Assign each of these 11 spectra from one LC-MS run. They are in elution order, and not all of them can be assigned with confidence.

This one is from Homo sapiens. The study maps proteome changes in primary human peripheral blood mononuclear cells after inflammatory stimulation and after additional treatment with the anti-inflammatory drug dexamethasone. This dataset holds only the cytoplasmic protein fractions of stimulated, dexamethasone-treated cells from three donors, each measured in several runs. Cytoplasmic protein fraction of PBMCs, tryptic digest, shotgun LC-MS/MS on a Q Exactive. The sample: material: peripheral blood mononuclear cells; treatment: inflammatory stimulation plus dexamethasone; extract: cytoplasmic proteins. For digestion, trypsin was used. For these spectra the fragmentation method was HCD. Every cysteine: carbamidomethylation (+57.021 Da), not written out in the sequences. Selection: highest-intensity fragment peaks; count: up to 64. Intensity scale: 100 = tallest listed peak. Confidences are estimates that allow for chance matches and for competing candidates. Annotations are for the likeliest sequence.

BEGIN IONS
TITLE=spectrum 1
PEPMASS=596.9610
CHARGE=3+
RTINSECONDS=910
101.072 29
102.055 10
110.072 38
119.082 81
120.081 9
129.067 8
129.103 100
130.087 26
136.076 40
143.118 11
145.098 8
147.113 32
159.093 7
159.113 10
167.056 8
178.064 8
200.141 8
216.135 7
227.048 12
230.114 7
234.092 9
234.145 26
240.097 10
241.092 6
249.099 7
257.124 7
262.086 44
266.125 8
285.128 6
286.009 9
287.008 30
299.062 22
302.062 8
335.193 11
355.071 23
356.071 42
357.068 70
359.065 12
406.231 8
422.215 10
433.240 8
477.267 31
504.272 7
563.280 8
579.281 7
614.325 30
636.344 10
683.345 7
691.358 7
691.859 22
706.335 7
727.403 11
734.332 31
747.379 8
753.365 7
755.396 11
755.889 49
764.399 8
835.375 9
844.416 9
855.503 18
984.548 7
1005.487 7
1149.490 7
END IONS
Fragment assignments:
y1 147.113
y2 234.145
y3 335.193
y4 406.231
y5 477.267
y6 614.325
y7 727.403
y8 855.503
y9 984.548
y11(2+) 636.344
y13(2+) 764.399
y14(2+) 844.416
y14(3+) 563.280
b2 262.086
y1-H2O 129.103
y1-NH3 130.087
y2-H2O 216.135
y3-H2O(2+) 159.093
y12-H2O(2+) 691.358
y12-NH3(2+) 691.859
y13-H2O(2+) 755.396
y13-NH3(2+) 755.889
a2 234.092
imm(Q) 101.072
imm(E) 102.055
imm(H) 110.072
Top candidate: TCQQTWEKLHAATSK
ID confidence: confident, 99%

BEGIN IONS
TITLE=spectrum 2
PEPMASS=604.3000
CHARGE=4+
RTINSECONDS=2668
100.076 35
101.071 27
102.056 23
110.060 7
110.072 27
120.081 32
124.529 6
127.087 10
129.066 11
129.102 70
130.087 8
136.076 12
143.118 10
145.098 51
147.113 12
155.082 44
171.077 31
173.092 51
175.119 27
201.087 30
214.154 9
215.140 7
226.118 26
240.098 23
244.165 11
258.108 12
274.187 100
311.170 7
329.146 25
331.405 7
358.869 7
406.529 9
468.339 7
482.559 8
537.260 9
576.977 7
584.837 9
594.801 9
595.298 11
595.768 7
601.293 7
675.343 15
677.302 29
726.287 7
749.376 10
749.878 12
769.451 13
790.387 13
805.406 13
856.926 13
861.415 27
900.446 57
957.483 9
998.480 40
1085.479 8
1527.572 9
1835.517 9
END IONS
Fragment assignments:
y1 175.119
y2 274.187
y5 677.302
y6 790.387
y7 861.415
y8 998.480
y13(2+) 749.376
y15(2+) 856.926
y16(2+) 900.446
b2 173.092
b2-H2O 155.082
b3-H2O 226.118
a2 145.098
internal AE 201.087
imm(Q) 101.071
imm(E) 102.056
imm(H) 110.072
y13(2+)+i 749.878
Top candidate: ATAEQ[+0.9840]ISSQTGNKVHAIQCDVR
ID confidence: possible, 55%
Not ruled out: ATAEQISSQTGNKVHAIQCDVR isolated at M+1 (unlikely, 35%)

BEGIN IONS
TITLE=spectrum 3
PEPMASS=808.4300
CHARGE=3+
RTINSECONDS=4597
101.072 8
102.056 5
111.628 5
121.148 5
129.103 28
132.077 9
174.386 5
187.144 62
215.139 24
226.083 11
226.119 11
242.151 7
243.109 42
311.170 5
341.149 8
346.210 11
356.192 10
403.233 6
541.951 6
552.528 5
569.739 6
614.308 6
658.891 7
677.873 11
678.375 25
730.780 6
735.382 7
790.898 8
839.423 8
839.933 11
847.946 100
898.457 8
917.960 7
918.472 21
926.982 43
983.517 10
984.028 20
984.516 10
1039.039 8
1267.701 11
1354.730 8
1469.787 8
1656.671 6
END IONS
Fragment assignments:
y3 403.233
y10 1267.701
y11 1354.730
y11(2+) 677.873
y12 1469.787
y12(2+) 735.382
y14(2+) 847.946
y15(2+) 898.457
y16(2+) 926.982
y17(2+) 983.517
b2 215.139
y1-H2O 129.103
y13-NH3(2+) 790.898
y14-NH3(2+) 839.423
y16-H2O(2+) 917.960
y16-NH3(2+) 918.472
y18-NH3(2+) 1039.039
b3-H2O 311.170
a2 187.144
internal PQ 226.119
internal QL 242.151
internal NQ 243.109
internal LNQ 356.192
imm(Q) 101.072
imm(E) 102.056
y11(2+)+i 678.375
Top candidate: TLNQLGTPQDSPELRQQLQQK isolated at M+1
ID confidence: probable, 90%

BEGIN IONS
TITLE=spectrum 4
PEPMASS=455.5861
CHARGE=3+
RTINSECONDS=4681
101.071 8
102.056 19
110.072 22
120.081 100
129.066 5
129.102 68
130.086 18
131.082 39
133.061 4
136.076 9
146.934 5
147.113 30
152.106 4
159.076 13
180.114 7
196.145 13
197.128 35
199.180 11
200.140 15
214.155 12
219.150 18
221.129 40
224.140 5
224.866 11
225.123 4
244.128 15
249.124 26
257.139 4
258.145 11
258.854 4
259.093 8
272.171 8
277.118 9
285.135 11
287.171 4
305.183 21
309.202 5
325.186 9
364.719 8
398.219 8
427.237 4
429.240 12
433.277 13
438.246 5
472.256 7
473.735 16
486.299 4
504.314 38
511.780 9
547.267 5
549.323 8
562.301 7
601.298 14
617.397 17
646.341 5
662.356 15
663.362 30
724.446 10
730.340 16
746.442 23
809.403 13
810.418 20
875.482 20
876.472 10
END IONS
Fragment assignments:
y1 147.113
y3 305.183
y4 433.277
y5 504.314
y6 617.397
y6(2+) 309.202
y7 746.442
y8 875.482
y8(2+) 438.246
y9(2+) 511.780
y10(2+) 562.301
y1-H2O 129.102
y1-NH3 130.086
y2-H2O 200.140
y3-H2O 287.171
y5-H2O 486.299
y7-H2O(2+) 364.719
y8-H2O(2+) 429.240
b2-H2O 224.140
b2-NH3 225.123
b3-H2O 325.186
b4-H2O 472.256
b5-H2O 601.298
b6-H2O 730.340
a1 101.071
a2 214.155
internal SA-CO 131.082
internal SA 159.076
internal TF-CO 221.129
internal TF 249.124
internal EE 259.093
internal FE 277.118
imm(E) 102.056
imm(F) 120.081
Top candidate: QLTFEEIAKSAK
ID confidence: confident, 99%

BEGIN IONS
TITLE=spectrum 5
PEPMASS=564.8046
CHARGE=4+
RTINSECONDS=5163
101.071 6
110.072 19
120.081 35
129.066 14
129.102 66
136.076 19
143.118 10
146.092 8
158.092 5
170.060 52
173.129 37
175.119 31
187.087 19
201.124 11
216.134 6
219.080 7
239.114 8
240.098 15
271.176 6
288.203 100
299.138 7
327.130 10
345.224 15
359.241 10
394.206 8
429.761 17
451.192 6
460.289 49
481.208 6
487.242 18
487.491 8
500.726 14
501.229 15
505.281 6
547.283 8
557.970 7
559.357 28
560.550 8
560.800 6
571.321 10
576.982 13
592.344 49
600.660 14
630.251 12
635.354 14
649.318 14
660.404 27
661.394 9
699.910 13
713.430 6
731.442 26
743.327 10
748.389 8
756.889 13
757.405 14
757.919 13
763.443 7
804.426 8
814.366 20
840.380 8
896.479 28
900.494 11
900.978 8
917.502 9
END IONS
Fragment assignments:
y1 175.119
y2 288.203
y7(2+) 429.761
y10(2+) 592.344
y12(2+) 699.910
y13(3+) 505.281
y15(3+) 557.970
y16(3+) 576.982
y17(2+) 900.494
y17(3+) 600.660
y1-NH3 158.092
y2-NH3 271.176
b2-H2O 239.114
b2-NH3 240.098
b3-NH3 327.130
b9-H2O 840.380
a1 101.071
p-NH3(4+) 560.550
p-NH3(4+)+i 560.800
Top candidate: QQSIAGSADSKPIDVSRLDLR
ID confidence: probable, 90%

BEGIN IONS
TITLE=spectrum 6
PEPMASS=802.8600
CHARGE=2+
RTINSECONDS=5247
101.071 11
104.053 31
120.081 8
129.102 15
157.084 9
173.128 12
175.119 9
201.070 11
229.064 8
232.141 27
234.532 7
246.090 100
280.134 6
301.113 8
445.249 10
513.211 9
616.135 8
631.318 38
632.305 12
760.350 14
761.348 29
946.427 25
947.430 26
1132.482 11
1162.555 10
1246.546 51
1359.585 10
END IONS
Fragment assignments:
y1 175.119
y2 232.141
y4 445.249
y6 631.318
y7 760.350
y8 946.427
y11 1246.546
b2 246.090
b2-NH3 229.064
b5-H2O 513.211
internal N[+0.9840]GQ 301.113
imm(Q) 101.071
imm(M) 104.053
y8+i 947.430
Top candidate: MNIN[+0.9840]GQWEGEVNGR
ID confidence: possible, 60%
Not ruled out: MNINGQ[+0.9840]WEGEVNGR (unlikely, 30%); MNINGQWEGEVN[+0.9840]GR (unlikely, 5%)

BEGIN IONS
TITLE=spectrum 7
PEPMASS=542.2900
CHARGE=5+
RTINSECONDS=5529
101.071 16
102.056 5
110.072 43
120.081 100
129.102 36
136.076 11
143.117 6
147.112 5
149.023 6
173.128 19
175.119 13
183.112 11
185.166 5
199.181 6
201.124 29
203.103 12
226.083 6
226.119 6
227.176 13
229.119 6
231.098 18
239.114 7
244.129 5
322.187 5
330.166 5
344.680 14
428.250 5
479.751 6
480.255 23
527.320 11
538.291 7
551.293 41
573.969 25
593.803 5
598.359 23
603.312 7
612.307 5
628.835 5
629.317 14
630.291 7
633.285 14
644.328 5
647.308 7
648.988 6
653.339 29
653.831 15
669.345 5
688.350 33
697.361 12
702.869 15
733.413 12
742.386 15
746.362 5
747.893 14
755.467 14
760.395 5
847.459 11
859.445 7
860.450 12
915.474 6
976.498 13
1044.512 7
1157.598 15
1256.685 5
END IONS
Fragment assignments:
y1 175.119
y4 480.255
y5 551.293
y6 688.350
y6(2+) 344.680
y8 915.474
y9 1044.512
y10 1157.598
y11 1256.685
y11(2+) 628.835
y12(2+) 697.361
y13(2+) 747.893
y15(2+) 860.450
y15(3+) 573.969
y20(3+) 760.395
b2 229.119
b4 428.250
b5 527.320
b6 598.359
a2 201.124
internal PQ 226.119
internal TH 239.114
internal DK 244.129
internal LHA 322.187
imm(Q) 101.071
imm(E) 102.056
imm(H) 110.072
imm(F) 120.081
imm(Y) 136.076
Top candidate: IDKAVAFQNPQTHVIENLHAAAYR isolated at M+1
ID confidence: probable, 90%

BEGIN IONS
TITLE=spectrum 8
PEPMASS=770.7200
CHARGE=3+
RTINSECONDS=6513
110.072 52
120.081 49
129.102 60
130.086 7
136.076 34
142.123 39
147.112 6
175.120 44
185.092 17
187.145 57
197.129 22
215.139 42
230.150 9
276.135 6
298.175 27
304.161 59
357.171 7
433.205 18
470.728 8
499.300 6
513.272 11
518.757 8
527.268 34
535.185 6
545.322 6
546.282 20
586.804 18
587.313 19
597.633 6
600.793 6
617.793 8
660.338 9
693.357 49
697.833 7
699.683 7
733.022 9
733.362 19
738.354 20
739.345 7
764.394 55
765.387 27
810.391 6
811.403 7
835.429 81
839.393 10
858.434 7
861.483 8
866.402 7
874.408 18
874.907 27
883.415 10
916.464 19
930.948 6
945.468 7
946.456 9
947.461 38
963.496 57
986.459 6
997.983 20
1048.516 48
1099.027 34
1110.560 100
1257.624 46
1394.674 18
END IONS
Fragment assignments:
y1 175.120
y2 304.161
y3 433.205
y4 546.282
y5 693.357
y6 764.394
y7 835.429
y8 963.496
y9 1110.560
y10 1257.624
y11 1394.674
y11(2+) 697.833
y14(2+) 883.415
y15(2+) 947.461
y16(2+) 997.983
y17(2+) 1048.516
y18(2+) 1099.027
y18(3+) 733.022
b2 215.139
b5 545.322
b8 916.464
b9(2+) 527.268
b10(2+) 600.793
b12(2+) 738.354
y8-H2O 945.468
y8-NH3 946.456
y13-H2O(2+) 810.391
y14-NH3(2+) 874.907
b2-H2O 197.129
b3-H2O 298.175
b9-NH3(2+) 518.757
b13-NH3(2+) 765.387
b15-NH3(2+) 874.408
a2 187.145
internal TK 230.150
internal FQ 276.135
imm(H) 110.072
imm(F) 120.081
y18(3+)+i 733.362
Top candidate: ITTTKQQDHFFQAAFLEER
ID confidence: confident, 99%

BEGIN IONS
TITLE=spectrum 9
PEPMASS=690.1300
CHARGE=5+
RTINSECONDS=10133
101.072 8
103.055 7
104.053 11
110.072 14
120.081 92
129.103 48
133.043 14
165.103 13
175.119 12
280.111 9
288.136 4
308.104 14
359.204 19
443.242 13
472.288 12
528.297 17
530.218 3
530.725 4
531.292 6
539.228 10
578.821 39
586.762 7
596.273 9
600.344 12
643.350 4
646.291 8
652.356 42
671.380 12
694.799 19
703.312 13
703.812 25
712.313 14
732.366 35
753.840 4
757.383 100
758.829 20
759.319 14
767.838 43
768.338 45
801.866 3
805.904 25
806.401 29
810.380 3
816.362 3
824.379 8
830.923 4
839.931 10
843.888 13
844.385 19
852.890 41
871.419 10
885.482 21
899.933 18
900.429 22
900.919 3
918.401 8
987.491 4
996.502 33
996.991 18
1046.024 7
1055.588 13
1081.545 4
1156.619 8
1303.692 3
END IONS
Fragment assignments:
y1 175.119
y4 531.292
y6 757.383
y7 885.482
y7(2+) 443.242
y9 1055.588
y9(2+) 528.297
y10 1156.619
y10(2+) 578.821
y11 1303.692
y11(2+) 652.356
y12(2+) 732.366
y13(2+) 805.904
y14(2+) 871.419
y15(2+) 899.933
b9(2+) 539.228
b11(2+) 646.291
b12(2+) 703.812
b13(2+) 767.838
b14(2+) 824.379
b15(2+) 852.890
b16(2+) 918.401
y11-H2O(2+) 643.350
b9-H2O(2+) 530.218
b9-NH3(2+) 530.725
b10-H2O(2+) 586.762
b12-H2O(2+) 694.799
b13-H2O(2+) 758.829
b13-NH3(2+) 759.319
b15-H2O(2+) 843.888
b15-NH3(2+) 844.385
internal FC-CO 280.111
internal FC 308.104
imm(Q) 101.072
imm(M) 104.053
imm(H) 110.072
imm(F) 120.081
imm(C(cam)) 133.043
b13(2+)+i 768.338
y13(2+)+i 806.401
y15(2+)+i 900.429
Top candidate: EGSTHNWQHITDQIGMFCFTGLKPEQVER isolated at M+1
ID confidence: probable, 90%

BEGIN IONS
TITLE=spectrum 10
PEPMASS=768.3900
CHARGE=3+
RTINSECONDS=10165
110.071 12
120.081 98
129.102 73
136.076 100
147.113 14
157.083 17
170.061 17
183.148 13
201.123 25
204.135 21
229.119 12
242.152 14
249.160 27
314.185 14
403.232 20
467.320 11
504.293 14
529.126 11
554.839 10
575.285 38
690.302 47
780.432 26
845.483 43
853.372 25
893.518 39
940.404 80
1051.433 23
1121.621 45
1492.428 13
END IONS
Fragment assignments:
y1 147.113
y2 204.135
y4 403.232
y6 575.285
y7 690.302
y8 853.372
y9 940.404
b7 780.432
b8 893.518
b10 1121.621
y1-H2O 129.102
y3-H2O 314.185
y10-H2O 1051.433
a2 249.160
internal LD-CO 201.123
internal LD 229.119
internal PHGLV 504.293
imm(H) 110.071
imm(Y) 136.076
Top candidate: IYPHGLVLLDLQ[+0.9840]SYDGDAQGK
ID confidence: probable, 85%
Not ruled out: IYPHGLVLLDLQSYDGDAQGK isolated at M+1 (unlikely, 15%)

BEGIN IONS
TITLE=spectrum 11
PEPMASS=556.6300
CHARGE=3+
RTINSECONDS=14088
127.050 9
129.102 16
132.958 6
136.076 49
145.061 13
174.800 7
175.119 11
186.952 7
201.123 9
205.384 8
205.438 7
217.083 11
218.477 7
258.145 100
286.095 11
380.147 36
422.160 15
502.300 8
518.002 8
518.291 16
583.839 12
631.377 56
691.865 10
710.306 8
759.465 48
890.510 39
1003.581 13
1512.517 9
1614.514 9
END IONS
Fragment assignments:
y1 175.119
y4 518.291
y5 631.377
y6 759.465
y7 890.510
y8 1003.581
y8(2+) 502.300
y9(2+) 583.839
y11(2+) 691.865
a1 145.061
a2 258.145
internal TD 217.083
internal TDY 380.147
imm(Y) 136.076
Top candidate: [+43.0058]-ELTDYLMKILTER
ID confidence: confident, 99%